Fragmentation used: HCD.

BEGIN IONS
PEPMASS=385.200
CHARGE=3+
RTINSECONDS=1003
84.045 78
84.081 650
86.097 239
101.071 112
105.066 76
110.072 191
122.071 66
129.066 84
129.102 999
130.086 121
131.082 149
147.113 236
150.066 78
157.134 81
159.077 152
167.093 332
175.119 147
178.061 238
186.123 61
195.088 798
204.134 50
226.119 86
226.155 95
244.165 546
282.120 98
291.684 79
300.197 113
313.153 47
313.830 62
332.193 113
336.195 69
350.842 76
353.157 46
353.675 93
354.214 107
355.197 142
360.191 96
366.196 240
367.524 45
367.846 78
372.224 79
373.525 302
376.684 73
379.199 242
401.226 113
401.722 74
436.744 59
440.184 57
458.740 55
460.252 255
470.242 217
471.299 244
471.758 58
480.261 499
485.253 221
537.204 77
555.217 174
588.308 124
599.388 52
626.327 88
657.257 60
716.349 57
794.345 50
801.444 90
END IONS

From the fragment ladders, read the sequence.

The 3+ precursor ion, m/z 385.200, has neutral mass 1152.578 Da.

Reading the y ions from the C-terminus, with water plus a proton (19.018) as the start:
y1 147.113: +128.095 = K
y2 244.165: +97.052 = P
y3 372.224: +128.059 = Q
y5 599.388: +227.164 = possibly K + V (order not shown)
y7 801.444: +202.056 = possibly D + S (order not shown)
Last y ion to MH+: 352.14 = a gap that this step does not resolve

b-ion series, N-terminus onward, starting at 1.007 (a proton):
b2 195.088: +194.081 = possibly G + H (order not shown)
b3 282.120: +87.032 = S
b4 353.157: +71.037 = A
b5 440.184: +87.027 = S
b6 555.217: +115.033 = D

Partial sequence: {194.081}SASD{227.164}QPK.

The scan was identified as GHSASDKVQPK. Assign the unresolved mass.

GH weighs 194.080, for the gap of 194.081.
KV weighs 227.163, for the gap of 227.164.
The whole peptide comes to 1152.589 Da, against 1152.578 measured.

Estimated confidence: 0.90
Peak identities: 147.11 = y1; 244.17 = y2; 372.22 = y3; 599.39 = y5; 300.20 = y5^2+; 801.44 = y7; 401.23 = y7^2+; 436.74 = y8^2+; 480.26 = y9^2+; 366.20 = y10^3+; 195.09 = b2; 282.12 = b3; 353.16 = b4; 440.18 = b5; 555.22 = b6; 129.10 = y1-H2O; 130.09 = y1-NH3; 226.16 = y2-H2O; 354.21 = y3-H2O; 355.20 = y3-NH3; 291.68 = y5-NH3^2+; 537.20 = b6-H2O; 167.09 = a2; 379.20 = p-H2O^3+; 131.08 = int(SA-CO); 159.08 = int(SA); 226.12 = int(QP); 84.05 = imm(Q-NH3); 84.08 = imm(K-NH3); 101.07 = imm(Q); 110.07 = imm(H)